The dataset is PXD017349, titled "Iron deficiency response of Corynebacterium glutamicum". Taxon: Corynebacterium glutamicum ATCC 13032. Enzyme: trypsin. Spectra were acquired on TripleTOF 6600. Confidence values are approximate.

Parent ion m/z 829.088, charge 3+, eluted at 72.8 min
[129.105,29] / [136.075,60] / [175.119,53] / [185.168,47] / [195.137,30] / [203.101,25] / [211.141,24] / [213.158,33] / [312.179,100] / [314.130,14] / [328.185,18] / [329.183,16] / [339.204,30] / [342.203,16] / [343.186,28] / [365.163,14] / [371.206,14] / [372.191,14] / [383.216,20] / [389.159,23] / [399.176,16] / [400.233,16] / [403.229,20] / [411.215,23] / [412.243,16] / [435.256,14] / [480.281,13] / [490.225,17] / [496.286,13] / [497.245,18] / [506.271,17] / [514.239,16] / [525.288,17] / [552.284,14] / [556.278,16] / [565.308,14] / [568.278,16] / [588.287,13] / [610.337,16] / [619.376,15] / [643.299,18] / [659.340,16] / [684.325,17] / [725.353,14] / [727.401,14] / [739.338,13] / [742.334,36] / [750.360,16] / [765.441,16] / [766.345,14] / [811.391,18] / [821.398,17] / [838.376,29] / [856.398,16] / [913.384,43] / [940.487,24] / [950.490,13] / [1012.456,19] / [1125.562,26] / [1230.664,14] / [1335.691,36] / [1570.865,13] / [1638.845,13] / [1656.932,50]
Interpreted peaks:
136.075: Y immonium
175.119: y1
185.168: a2
213.158: b2
312.179: y2
342.203: b3
514.239: y4
659.340: y12-H2O++
742.334: y6
838.376: y7-H2O
913.384: y8
1012.456: y9
1125.562: y10
1335.691: y12
Rank 1: LVEGYGLTETSPIIVGNPMSDHR [strong, 90%]
Modified residues: none
Chemical formula: C108H173N29O36S
Intensity explained: 37%
Cleavages seen: 10 of 22
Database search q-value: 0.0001
Source protein: Acyl-CoA synthetases (AMP-forming)/AMP-acid ligases II (Cgl0400, Q8NTA7)
Residues: 359-381
Organism: Corynebacterium glutamicum
Neutral mass: 2484.242 Da
Order taken from the database: L1-V2, G4-S11, P12-I13, G16-N17, P18-M19, S20-D21